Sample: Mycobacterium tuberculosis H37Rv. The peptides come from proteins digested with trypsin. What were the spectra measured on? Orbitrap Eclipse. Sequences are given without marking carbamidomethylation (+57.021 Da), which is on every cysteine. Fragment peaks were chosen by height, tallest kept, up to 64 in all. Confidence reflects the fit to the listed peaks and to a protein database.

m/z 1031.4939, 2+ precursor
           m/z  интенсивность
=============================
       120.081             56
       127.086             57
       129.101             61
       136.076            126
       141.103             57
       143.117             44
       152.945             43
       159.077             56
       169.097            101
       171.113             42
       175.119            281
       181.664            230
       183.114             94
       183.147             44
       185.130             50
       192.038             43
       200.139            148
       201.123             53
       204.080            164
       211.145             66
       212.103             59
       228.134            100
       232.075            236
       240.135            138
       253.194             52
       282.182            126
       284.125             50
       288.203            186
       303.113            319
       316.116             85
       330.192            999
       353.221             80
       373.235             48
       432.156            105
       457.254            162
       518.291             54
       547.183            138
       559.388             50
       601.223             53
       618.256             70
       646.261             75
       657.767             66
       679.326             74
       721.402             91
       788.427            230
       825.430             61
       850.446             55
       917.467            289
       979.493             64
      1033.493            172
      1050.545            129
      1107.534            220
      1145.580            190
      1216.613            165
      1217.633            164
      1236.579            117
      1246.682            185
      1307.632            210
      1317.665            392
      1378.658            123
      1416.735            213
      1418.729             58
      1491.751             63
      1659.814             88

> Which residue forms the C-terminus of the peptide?
The residue is arginine (R).

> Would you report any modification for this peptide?
No, there is none to report.

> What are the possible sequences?
CAAEDVVTALDEGAAATELR
Probability: 0.99

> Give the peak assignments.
{"y1": 175.119, "y2": 288.203, "y4": 518.291, "y8": 788.427, "y9": 917.467, "y11": 1145.580, "y12": 1216.613, "y13": 1317.665, "y14": 1416.735, "b2": 232.075, "b3": 303.113, "b4": 432.156, "b5": 547.183, "a2": 204.080, "int(AED)": 316.116}

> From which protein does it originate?
Uncharacterized protein (Rv2049c, O53491), residues 34 to 53.